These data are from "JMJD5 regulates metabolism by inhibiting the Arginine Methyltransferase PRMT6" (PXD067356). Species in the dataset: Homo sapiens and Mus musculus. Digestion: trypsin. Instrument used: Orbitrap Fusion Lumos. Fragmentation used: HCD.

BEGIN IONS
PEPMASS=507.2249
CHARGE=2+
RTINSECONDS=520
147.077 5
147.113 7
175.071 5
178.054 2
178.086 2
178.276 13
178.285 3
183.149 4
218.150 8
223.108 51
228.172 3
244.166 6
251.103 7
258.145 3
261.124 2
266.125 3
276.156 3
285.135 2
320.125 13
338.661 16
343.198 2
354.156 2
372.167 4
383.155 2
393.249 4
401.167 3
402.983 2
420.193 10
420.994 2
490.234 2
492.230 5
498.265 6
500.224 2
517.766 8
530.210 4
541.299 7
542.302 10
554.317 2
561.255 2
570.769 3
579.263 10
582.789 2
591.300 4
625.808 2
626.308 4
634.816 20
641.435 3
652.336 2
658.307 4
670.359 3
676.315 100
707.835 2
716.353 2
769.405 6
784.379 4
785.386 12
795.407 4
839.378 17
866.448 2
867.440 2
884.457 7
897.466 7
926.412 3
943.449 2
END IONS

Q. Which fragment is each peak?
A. [(147.113, "y1 +K"), (276.156, "y2 +E"), (492.230, "y4 +SE"), (579.263, "y5 +S"), (676.315, "y6 +P"), (338.661, "y6 2+"), (839.378, "y7 +Y"), (420.193, "y7 2+"), (926.412, "y8 +S"), (175.071, "b2 +SS"), (258.145, "y2-H2O"), (561.255, "y5-H2O"), (658.307, "y6-H2O"), (320.125, "b3-H2O"), (147.077, "a2"), (223.108, "int. SY-CO"), (251.103, "int. SY"), (261.124, "int. YP"), (401.167, "int. PSSE"), (530.210, "int. PSSEE")]

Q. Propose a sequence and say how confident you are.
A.
#1 SSYPSSEEK [99%]

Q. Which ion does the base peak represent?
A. m/z: 676.315 | Ion: y6 | Description: the last 6 residues (PSSEEK), charge 1+

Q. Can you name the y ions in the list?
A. y1, y2, y4, y5, y6, y7 and y8.

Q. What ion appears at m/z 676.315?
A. m/z 676.315 = y6; the last 6 residues (PSSEEK), charge 1+.